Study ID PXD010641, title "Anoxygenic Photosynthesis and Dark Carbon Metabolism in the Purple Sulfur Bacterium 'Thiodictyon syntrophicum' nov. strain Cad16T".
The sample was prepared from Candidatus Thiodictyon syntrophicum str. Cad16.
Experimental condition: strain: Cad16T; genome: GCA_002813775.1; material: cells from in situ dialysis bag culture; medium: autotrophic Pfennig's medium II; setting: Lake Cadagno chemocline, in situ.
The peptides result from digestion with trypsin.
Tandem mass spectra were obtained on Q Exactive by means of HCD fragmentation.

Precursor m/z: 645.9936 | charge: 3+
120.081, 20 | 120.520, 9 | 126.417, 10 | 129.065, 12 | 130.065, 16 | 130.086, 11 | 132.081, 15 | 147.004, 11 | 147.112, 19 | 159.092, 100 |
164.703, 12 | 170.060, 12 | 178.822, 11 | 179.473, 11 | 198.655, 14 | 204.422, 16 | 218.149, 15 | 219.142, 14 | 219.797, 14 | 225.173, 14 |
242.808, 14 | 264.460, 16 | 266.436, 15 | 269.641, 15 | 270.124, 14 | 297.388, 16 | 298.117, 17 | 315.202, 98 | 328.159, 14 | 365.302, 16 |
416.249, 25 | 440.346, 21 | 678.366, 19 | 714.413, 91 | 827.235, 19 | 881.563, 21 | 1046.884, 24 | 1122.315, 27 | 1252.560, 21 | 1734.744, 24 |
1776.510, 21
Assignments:
Imm-W 159.092
y3 315.202
y8 714.413
y4 416.249
Imm-F 120.081
y1 147.112
y2 218.149
b4 328.159
b2 129.065
y1-NH3 130.086
Best hit: GAQAVM[Oxidation]VFDTWGGALTPAK [probable]
PTMs: oxidation on M6; Chemical formula: C87H134N22O26S; Explained intensity: 45%; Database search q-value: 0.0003; Source protein: Uroporphyrinogen decarboxylase (hemE, A0A2K8U868); Position in protein: 200-218; Protein's organism: Candidatus Thiodictyon; Residues whose order the peaks leave open: G1-A2, Q3-A4, V5-W11, G12-L15